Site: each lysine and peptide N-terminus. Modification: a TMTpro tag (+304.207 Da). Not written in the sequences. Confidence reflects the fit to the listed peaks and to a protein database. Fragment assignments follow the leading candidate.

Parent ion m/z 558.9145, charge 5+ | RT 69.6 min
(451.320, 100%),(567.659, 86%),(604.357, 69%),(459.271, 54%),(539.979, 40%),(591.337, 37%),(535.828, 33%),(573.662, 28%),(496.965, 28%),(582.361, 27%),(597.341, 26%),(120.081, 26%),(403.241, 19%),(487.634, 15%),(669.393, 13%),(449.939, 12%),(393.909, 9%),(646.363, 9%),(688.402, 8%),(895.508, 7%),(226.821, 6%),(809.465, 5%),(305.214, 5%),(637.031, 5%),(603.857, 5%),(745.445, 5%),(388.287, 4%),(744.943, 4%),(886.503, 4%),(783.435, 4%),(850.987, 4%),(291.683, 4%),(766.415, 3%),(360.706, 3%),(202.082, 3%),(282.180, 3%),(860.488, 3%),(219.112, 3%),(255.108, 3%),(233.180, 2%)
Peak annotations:
- 451.32: y1
- 604.36: b5 2+
- 459.27: b7 3+
- 539.98: b9 3+
- 535.83: b4 2+
- 573.66: b10 3+
- 496.97: b8 3+
- 582.36: y2
- 597.34: b11 3+
- 120.08: immonium F
- 403.24: b5 3+
- 669.39: y3
- 646.36: b12 3+
- 688.40: b7 2+
- 895.51: b11 2+
- 809.47: b9 2+
- 305.21: tag ion
- 745.45: b8 2+ isotope
- 744.94: b8 2+
- 886.50: b11-H2O 2+
- 783.44: y4
- 850.99: b10-H2O 2+
- 291.68: y2 2+
- 766.42: y4-NH3
- 202.08: int(NS)
- 282.18: int(PAI)
- 219.11: int(AF)
Candidate sequences:
1) AFKDHPAIETAFANSMK (99%)
Modified residues: only the fixed ones | Molecular formula: C108[13C]21H203N25[15N]6O34S | Monoisotopic mass: 2789.5356 Da | Share of listed intensity explained: 74% | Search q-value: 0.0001 | Neutral mass: 2789.536 Da | Order taken from the database: A1-D4, P6-A7

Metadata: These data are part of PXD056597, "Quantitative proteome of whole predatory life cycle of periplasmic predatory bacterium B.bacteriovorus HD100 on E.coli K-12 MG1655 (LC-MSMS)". Species of origin: Bdellovibrio bacteriovorus HD100. enzyme=trypsin. Spectra were acquired on Orbitrap Fusion Lumos.